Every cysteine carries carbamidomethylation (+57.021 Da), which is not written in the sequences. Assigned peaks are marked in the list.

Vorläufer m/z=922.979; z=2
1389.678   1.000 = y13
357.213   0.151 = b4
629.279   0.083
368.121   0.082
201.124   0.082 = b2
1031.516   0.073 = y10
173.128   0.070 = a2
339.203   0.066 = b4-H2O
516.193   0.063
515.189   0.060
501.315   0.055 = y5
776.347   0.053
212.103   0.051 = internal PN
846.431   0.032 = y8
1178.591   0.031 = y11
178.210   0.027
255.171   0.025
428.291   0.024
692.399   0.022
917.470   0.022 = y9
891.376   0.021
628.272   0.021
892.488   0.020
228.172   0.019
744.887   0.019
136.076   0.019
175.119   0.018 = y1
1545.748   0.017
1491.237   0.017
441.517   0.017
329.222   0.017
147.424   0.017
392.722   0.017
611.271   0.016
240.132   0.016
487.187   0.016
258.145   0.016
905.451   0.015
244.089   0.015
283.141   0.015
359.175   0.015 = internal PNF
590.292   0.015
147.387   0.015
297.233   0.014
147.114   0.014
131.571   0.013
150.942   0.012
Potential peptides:
  TVVGVPNFNATEDAAALR | 98%
Formula: C80H129N23O27
Theoretical neutral mass: 1843.9428 Da
Bond coverage: 9 of 17
Measured neutral mass: 1843.943 Da
Termini: one end was not made by the enzyme
Stretches of unproven order: T1-V2, V3-G4, P6-N7, T11-D13, A14-L17

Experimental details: The study covers Spodoptera frugiperda and Trichoplusia ni. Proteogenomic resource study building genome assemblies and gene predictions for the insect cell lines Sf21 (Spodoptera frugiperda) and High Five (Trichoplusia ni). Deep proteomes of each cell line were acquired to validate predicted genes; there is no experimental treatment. Experimental condition: strain: High Five; material: cells; extract: tryptic peptides, high pH reversed-phase prefractionated; method: MaxQuant Andromeda peak list, HCD FTMS. Proteolysis: trypsin. Peaks come from MaxQuant's processed lists, in which most multiply charged fragments are given as 1+.